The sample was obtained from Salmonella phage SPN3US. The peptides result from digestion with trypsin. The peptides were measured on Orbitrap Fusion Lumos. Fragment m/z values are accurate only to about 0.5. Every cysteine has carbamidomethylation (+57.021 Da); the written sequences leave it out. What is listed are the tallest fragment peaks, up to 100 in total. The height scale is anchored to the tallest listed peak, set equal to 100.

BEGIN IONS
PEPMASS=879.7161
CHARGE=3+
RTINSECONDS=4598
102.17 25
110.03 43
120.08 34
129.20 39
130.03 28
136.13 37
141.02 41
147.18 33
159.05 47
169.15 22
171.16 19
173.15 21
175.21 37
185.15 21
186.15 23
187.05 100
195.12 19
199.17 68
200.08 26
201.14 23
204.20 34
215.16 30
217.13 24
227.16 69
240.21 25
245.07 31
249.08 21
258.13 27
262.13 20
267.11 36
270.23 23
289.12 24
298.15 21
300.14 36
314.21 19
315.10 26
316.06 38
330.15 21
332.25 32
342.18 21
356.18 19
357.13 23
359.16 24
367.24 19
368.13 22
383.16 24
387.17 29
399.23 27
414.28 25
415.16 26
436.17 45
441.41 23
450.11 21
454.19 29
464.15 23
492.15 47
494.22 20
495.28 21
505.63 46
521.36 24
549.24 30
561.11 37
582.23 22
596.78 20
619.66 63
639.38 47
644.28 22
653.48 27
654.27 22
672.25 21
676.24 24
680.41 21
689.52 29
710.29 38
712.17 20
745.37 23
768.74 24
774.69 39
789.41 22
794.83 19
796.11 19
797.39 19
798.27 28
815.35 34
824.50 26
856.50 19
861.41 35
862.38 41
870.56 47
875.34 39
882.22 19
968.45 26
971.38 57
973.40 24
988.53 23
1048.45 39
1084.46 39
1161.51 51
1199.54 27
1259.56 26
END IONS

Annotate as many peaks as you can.
y1 +K 147.18, y2 +G 204.20, y3 +Q 332.25, y4 +C 492.15, y5 +F 639.38, y6 +A 710.29, y8 +FN 971.38, y9 +I 1084.46, y10 +D 1199.54, y13++ +HQL 789.41, y17++ 968.45, y18++ +C 1048.45, y20++ +PE 1161.51, y20+++ 774.69, b2 +AD 187.05, b3 +E 316.06, y3-NH3 315.10, a2 159.05, immonium H 110.03, immonium F 120.08

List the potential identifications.
ADEPECGATEHQLDIFNAFCQGK
Chance of being right: 99%
Other candidates: none in contention

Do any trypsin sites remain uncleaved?
Count: 0.

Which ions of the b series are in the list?
b2 and b3.